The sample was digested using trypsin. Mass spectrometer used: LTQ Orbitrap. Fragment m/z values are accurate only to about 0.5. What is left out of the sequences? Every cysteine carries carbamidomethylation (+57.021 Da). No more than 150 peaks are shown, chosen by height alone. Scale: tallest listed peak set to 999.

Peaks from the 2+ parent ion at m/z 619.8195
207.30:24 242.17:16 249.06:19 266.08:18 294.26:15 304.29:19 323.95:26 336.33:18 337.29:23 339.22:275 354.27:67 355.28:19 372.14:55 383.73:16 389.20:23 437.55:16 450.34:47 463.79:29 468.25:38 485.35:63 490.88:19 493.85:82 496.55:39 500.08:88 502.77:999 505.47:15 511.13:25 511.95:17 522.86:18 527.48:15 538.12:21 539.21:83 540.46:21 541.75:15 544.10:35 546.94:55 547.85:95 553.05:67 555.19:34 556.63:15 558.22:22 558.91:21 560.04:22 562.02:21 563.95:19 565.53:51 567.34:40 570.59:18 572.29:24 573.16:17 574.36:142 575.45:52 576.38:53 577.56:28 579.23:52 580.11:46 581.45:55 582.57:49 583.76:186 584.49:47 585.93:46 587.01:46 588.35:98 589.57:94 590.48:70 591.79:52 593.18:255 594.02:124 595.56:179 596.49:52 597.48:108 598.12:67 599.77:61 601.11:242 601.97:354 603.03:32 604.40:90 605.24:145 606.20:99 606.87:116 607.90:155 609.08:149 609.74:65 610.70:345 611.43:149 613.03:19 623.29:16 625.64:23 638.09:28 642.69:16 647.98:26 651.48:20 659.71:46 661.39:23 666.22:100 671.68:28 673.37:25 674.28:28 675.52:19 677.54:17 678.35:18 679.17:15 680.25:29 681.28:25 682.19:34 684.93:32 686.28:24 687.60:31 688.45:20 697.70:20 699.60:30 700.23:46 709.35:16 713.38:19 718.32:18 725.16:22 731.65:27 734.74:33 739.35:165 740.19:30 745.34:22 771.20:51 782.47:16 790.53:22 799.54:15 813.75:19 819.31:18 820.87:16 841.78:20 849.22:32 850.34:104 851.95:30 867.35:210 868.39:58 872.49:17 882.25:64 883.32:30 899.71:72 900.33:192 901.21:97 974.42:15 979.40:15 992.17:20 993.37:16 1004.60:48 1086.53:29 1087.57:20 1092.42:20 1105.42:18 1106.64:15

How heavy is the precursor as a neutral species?
1237.624 Da, from (m/z − 1.00728) × 2.

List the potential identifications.
SFHQSLAEWK[Label:13C(6)]
Reliability: confident

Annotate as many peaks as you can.
y2 339.22, b3 372.14, y3 468.25, y8-H2O++ 493.85, b4 500.08, y8++ 502.77, y4 539.21, prec-H2O++ 610.70, b6-H2O 682.19, b6 700.23, y6 739.35, y6 13C 740.19, b7 771.20, y7-NH3 850.34, y7 867.35, y7 13C 868.39, b8-H2O 882.25, b8 900.33, b8 13C 901.21, b9 1086.53, b9 13C 1087.57

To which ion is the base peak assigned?
That peak, m/z 502.77, is y8++: the last 8 residues (HQSLAEWK), charge 2+.